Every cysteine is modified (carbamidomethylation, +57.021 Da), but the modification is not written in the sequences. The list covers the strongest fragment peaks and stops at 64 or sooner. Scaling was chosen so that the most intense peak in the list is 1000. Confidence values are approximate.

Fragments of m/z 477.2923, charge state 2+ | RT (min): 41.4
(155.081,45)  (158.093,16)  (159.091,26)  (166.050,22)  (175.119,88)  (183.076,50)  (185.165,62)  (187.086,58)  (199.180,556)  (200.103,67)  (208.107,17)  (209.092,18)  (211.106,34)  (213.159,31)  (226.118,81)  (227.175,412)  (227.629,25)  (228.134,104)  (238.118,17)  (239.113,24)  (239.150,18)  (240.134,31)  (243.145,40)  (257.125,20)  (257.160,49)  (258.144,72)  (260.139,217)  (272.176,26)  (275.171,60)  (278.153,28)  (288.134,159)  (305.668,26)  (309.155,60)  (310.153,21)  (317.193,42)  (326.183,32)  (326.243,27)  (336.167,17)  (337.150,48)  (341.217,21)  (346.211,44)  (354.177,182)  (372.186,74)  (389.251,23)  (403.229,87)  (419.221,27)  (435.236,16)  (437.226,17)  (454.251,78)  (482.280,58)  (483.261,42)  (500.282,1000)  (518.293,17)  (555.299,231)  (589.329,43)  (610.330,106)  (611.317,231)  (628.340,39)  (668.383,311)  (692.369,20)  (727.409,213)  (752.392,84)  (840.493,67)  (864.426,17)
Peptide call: ILVQPGAQK
Certainty: 0.99
Molecular formula: C43H76N12O12 | Monoisotopic mass: 952.5706 Da | Neutral mass: 952.570 Da
Identified fragments: [(155.081, "int(PG)"), (185.165, "int(LV-CO)"), (199.180, "a2"), (213.159, "int(LV)"), (226.118, "int(QP)"), (227.175, "b2"), (228.134, "int(VQ)"), (257.125, "int(GAQ)"), (257.160, "y2-H2O"), (258.144, "y2-NH3"), (275.171, "y2"), (326.243, "b3"), (341.217, "int(LVQ)"), (346.211, "y3"), (354.177, "int(QPGA)"), (403.229, "y4"), (483.261, "y5-NH3"), (500.282, "y5"), (611.317, "y6-NH3"), (628.340, "y6"), (727.409, "y7"), (840.493, "y8")]
Further peaks fit a co-eluting peptide: AQYAETIR (2+), giving y1 175.119, b2 200.103, y3 389.251, y4 518.293, y5 589.329, y6 752.392

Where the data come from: Species in the dataset: Alteromonas macleodii and Ruegeria pomeroyi DSS-3. Digestion: trypsin. Acquired on Orbitrap Fusion.